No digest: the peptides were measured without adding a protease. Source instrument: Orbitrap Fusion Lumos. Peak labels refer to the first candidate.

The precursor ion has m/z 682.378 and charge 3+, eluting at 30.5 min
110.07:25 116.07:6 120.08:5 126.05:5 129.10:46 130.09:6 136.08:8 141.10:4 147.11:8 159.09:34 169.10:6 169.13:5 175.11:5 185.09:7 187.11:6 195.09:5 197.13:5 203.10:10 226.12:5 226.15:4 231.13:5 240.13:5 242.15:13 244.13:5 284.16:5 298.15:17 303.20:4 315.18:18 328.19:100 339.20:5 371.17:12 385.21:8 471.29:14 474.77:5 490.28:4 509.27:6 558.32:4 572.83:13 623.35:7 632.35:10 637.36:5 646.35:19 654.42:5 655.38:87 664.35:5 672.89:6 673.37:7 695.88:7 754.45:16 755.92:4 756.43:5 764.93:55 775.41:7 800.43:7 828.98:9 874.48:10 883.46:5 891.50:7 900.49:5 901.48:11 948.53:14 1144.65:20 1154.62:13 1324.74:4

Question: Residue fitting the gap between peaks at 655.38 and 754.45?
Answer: The two peaks differ by 99.07; this matches valine (V), residue mass 99.07.

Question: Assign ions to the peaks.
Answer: y1 +K 147.11, y3 +GV 303.20, y5 +PA 471.29, y6 +S 558.32, y7 +P 655.38, y8 +V 754.45, y9 +H 891.50, y10 +G 948.53, y10++ 474.77, y12 +PV 1144.65, y12++ 572.83, y13++ +T 623.35, y14++ +V 672.89, y16++ +PS 764.93, y17++ +K 828.98, b2 +TT 203.10, b7 800.43, b8 +T 901.48, b11 +PVG 1154.62, b12++ +H 646.35, b13++ +V 695.88, b18++ 900.49, y1-H2O 129.10, y1-NH3 130.09, y7-H2O 637.36, y9-NH3 874.48, y16-H2O++ 755.92, b2-H2O 185.09, b3-H2O 371.17, b8-H2O 883.46, a2 175.11, int(PA-CO) 141.10, int(PA) 169.10, int(PV-CO) 169.13, int(SV) 187.11, int(GH) 195.09, int(PV) 197.13, int(PAG) 226.12, int(KP) 226.15, int(PSV) 284.16, int(WK) 315.18, int(PSVT) 385.21, int(PVGHV) 490.28, int(PSPAGV) 509.27, imm(H) 110.07, imm(W) 159.09

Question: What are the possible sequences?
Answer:
1) TTWKPSVTPVGHVPSPAGVK, 0.99

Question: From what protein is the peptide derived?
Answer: PDZ and LIM domain protein Zasp-like (LOC103515161, A0A3Q0J5H7), residues 18 to 37.

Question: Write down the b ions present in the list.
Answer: b2, b7, b8, b11, b12, b13 and b18.

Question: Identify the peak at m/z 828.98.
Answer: It is y17++ at m/z 828.98: the last 17 residues (KPSVTPVGHVPSPAGVK), charge 2+.